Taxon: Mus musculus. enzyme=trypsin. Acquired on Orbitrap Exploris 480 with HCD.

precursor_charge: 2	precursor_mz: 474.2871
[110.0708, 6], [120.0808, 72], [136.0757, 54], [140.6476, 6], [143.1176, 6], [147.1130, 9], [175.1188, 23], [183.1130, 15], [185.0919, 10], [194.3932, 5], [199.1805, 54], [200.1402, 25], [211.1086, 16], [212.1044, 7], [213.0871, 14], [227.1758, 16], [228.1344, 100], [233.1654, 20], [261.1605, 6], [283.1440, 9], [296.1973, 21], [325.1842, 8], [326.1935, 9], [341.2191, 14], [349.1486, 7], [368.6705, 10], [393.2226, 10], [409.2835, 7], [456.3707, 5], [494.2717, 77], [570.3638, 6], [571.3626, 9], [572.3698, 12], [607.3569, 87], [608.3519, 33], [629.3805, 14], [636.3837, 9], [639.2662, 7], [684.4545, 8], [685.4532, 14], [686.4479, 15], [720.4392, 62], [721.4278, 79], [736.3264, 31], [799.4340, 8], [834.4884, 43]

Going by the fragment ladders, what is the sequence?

Neutral precursor mass: 946.560 Da, from m/z 474.2871 at charge 2+.

y series read C-terminus first; origin at water plus a proton (19.018):
y1 175.1188: +156.1010 = R
y3 393.2226: +218.1038 = a gap that could be A + F
y4 494.2717: +101.0491 = T
y5 607.3569: +113.0852 = L/I
y6 720.4392: +113.0823 = L/I
y7 834.4884: +114.0492 = N
End of the y ladder to MH+: 113.08 = L/I

Reading from the N-terminal end, the b series starts at a proton (1.007):
b2 228.1344: +227.1271 = a gap that could be A + R, or L/I + N, or Q + V
b3 341.2191: +113.0847 = L/I

Partial sequence: LNLLT{218.1038}R. Leu and Ile weigh the same, so both are written L.

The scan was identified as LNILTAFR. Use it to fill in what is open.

218.1038 Da is AF, whose residues add up to 218.106.
Peptide mass: 946.560 Da (calculated).

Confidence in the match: confident
Assignments:
y1: 175.1188
y3: 393.2226
y4: 494.2717
y5: 607.3569
y6: 720.4392
y7: 834.4884
b2: 228.1344
b3: 341.2191
b2-17: 211.1086
a2: 200.1402
int(IL-28): 199.1805
int(IL): 227.1758
immonium F: 120.0808